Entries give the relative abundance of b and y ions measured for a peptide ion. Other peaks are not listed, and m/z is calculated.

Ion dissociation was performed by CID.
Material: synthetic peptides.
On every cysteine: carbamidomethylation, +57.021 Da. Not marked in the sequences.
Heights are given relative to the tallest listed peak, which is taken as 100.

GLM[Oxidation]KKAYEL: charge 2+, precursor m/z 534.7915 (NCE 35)
171.113 9 b2
261.145 7 y2
287.673 1 b5++
312.174 1 y5++
318.148 13 b3
323.191 1 b6++
376.221 2 y6++
404.723 7 b7++
424.208 11 y3
446.243 47 b4
449.739 100 y7++
469.244 79 b8++
495.245 3 y4
506.281 7 y8++
574.338 13 b5
623.340 27 y5
645.375 20 b6
751.435 39 y6
808.439 36 b7
898.470 18 y7
937.481 7 b8

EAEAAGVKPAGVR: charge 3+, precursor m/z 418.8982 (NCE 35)
166.108 1 y3++
175.119 1 y1
201.087 4 b2
250.153 62 y5++
274.187 1 y2
314.200 33 y6++
330.130 1 b3
331.209 3 y3
363.735 6 y7++
392.245 100 y8++
401.167 3 b4
402.246 4 y4
427.224 1 b9++
427.764 49 y9++
462.743 1 b10++
463.283 30 y10++
472.204 1 b5
491.254 1 b11++
499.299 52 y5
527.804 11 y11++
529.225 2 b6
540.788 1 b12++
563.322 1 y12++
627.394 1 y6
628.294 1 b7
756.389 1 b8
854.521 1 y9

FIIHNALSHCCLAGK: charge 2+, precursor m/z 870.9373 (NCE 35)
261.160 1 b2
275.171 5 y3
388.255 4 y4
405.237 2 b7++
466.707 6 y8++
511.303 13 b4
517.283 2 b9++
523.250 5 y9++
548.286 13 y5
615.790 3 y11++
625.346 29 b5
684.319 100 y12++
696.383 25 b6
708.317 22 y6
740.861 60 y13++
769.374 82 b13++
797.885 36 b14++
809.467 46 b7
845.376 49 y7
896.499 14 b8
932.408 62 y8
1033.558 12 b9
1045.492 34 y9
1116.529 45 y10
1193.588 8 b10
1230.572 73 y11
1353.619 7 b11
1367.631 14 y12
1466.703 10 b12
1594.762 2 b14